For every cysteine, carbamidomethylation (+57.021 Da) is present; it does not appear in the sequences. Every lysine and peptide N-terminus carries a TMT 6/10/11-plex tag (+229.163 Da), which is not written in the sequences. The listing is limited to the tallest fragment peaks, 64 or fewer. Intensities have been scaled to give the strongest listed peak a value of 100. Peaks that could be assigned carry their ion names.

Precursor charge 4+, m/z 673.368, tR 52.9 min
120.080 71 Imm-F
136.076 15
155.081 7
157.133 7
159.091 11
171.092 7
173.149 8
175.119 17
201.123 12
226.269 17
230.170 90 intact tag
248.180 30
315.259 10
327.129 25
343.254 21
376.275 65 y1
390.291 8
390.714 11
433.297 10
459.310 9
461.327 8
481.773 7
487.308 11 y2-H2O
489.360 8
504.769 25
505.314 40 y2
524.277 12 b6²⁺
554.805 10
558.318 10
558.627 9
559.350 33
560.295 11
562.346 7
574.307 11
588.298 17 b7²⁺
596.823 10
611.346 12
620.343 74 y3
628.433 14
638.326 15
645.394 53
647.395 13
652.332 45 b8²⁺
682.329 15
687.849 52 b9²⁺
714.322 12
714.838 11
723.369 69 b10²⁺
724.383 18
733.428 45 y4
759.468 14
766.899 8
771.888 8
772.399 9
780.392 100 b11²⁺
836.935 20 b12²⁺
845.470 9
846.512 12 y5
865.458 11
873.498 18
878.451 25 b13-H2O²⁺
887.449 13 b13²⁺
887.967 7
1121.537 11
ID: QREEFQQQAANLTAIIDEK, probability 0.99
Formula: C111[13C]8H194N30[15N]2O38; Calculated mass: 2689.4441 Da; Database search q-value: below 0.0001; Protein: Golgin subfamily A member 1 (GOLGA1, Q92805); Measured neutral mass: 2689.443 Da; Order not fixed by the main ion series: Q1-Q6

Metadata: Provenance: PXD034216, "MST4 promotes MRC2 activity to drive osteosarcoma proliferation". Sampled organism(s): Homo sapiens. Experimental condition: strain: SaOS-2; material: osteosarcoma cells; tmt mix: MST4 overexpression and empty vector control, three replicates each. For digestion, trypsin was used. MS2 spectra: HCD, acquired on Orbitrap Fusion.